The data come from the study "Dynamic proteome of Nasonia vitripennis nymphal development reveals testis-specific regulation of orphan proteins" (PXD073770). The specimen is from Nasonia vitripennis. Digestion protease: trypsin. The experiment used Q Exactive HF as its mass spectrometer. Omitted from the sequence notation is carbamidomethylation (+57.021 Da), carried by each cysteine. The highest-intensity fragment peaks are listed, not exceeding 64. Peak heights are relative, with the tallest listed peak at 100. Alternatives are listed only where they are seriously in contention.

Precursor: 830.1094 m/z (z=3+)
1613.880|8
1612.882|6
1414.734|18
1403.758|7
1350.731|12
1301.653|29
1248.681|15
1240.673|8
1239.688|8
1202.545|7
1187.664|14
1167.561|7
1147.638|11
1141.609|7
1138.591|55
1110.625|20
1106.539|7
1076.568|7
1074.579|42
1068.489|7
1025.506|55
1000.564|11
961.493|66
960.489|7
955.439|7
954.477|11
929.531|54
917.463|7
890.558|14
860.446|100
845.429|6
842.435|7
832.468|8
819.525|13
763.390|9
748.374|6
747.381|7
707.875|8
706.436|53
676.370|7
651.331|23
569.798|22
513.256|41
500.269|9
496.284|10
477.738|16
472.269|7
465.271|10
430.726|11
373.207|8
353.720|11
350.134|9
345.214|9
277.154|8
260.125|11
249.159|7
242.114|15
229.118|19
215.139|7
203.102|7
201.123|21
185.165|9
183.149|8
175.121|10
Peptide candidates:
- REPLPTMEAIYLITPSNQSVTK - 90%
Elemental formula: C110H182N28O35S; Theoretical neutral mass: 2487.3043 Da; Species: Nasonia vitripennis; Order taken from the database: R1-L4, P5-E8, N17-K22
Ion assignments: int. VT at 201.123, int. IT at 215.139, int. IY-28 at 249.159, int. IY at 277.154, y8^2 at 430.726, b8^2 at 477.738, b4 at 496.284, b9^2 at 513.256, b10^2 at 569.798, b11^2 at 651.331, y6 at 676.370, b12^2 at 707.875, y7 at 763.390, y8-18 at 842.435, y8 at 860.446, b8 at 954.477, y9 at 961.493, b9 at 1025.506, y10 at 1074.579, b10 at 1138.591, y11 at 1187.664, b11 at 1301.653, y12 at 1350.731, b12 at 1414.734
Probable co-eluting peptide: VETGILKPGM[+15.9949]VVTFAPAALTTEVK, charge 3, m/z 830.13; its peaks: b2 at 229.118, b5 at 500.269, y9 at 929.531, y10 at 1000.564, y11 at 1147.638, y12 at 1248.681